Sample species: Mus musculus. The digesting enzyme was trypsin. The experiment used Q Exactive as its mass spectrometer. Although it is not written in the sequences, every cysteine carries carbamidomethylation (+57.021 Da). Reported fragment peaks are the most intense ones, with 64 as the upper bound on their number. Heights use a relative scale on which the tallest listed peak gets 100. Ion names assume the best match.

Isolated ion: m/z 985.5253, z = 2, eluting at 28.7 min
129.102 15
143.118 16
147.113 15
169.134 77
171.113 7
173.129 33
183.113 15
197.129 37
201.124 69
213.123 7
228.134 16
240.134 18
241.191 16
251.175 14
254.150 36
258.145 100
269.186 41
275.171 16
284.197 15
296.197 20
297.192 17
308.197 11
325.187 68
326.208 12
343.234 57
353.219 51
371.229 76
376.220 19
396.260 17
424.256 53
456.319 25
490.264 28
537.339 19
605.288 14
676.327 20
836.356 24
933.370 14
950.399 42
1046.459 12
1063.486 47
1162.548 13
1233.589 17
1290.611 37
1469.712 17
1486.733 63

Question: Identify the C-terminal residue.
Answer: Lysine (K).

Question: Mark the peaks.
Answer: y3-NH3 (258.145), int PV-CO (169.134), b4 (371.229), b2 (201.124), int PVGA (325.187), y15 (1486.733), a4 (343.234), int PVGAV (424.256), b4-H2O (353.219), y10 (1063.486), y9 (950.399), y13 (1290.611), int PV (197.129), int PVG (254.150), a2 (173.129), y5 (490.264), y8 (836.356), y7 (676.327), b3-H2O (296.197), y4 (376.220), int PVGAVI (537.339), y12 (1233.589), y15-NH3 (1469.712), y3 (275.171), int LG-CO (143.118), int IN (228.134), y1-H2O (129.102), b2-H2O (183.113), y1 (147.113), int LGL (284.197), y9-NH3 (933.370), y6 (605.288), y11 (1162.548), y10-NH3 (1046.459), int LG (171.113)

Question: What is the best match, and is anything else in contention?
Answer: ISLGLPVGAVINCADNTGAK, probability 99%

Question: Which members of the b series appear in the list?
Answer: b2 and b4.

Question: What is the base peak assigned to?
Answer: The identity of the m/z 258.145 peak is y3-NH3: the last 3 residues (GAK), charge 1+ after loss of ammonia.

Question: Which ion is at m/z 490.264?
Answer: The annotation at m/z 490.264 is y5, which stands for the last 5 residues (NTGAK), charge 1+.

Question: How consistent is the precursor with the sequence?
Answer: The calculated m/z is 985.5224, so the error is +2.9 ppm.